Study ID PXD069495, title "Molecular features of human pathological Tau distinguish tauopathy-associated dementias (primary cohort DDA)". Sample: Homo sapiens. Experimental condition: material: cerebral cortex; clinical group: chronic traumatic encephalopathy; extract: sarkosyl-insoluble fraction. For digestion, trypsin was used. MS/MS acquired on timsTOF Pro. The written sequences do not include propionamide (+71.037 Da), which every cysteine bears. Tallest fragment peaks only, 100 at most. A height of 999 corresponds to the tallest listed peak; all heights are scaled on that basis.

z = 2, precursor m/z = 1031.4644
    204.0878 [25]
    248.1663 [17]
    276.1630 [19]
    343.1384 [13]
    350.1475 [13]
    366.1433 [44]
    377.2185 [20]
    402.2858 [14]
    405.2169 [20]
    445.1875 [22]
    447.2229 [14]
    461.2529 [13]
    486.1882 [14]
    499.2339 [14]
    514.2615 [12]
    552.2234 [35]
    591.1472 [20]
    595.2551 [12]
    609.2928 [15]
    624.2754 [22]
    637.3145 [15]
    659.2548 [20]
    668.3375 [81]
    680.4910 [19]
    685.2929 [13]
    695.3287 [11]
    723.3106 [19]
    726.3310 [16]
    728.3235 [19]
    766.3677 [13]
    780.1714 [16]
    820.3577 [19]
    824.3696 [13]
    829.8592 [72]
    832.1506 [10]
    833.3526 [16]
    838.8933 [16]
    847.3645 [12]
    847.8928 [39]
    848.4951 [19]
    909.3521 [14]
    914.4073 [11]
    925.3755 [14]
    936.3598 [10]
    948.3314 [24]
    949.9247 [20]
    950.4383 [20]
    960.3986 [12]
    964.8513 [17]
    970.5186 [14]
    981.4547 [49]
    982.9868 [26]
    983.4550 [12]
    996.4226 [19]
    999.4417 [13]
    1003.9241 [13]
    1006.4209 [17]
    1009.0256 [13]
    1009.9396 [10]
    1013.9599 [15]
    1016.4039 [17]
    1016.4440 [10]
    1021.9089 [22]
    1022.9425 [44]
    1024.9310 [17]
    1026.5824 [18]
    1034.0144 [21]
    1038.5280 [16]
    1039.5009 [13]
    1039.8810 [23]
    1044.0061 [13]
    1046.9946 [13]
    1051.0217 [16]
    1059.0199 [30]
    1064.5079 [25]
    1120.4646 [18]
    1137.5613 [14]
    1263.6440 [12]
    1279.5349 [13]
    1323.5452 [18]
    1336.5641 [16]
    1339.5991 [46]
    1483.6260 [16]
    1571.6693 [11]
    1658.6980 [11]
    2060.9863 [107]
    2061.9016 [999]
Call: FSGISGCSDGVSQEGSASSTK [0.90]
Theoretical neutral mass: 2060.8957 Da | Precursor error: +9.0 ppm | Share of listed intensity explained: 47% | Backbone bonds with an ion: 7 of 20 | Organism: Homo sapiens | Observed mass: 2060.914 Da | Residues the ladder does not order: F1-S2, G3-I4, S5-C7, S8-D9, G10-V11, S12-Q13, G15-K21
Peak labels:
377.2185,a(4)
405.2169,b(4)
637.3145,y(7)
723.3106,b(7)
766.3677,y(8)
820.3577,y(17)-H2O^2+
914.4073,y(19)^2+
925.3755,b(9)
981.4547,y(10)
1022.9425,precursor-NH3^2+
1279.5349,b(13)-NH3
1339.5991,y(14)
2061.9016,precursor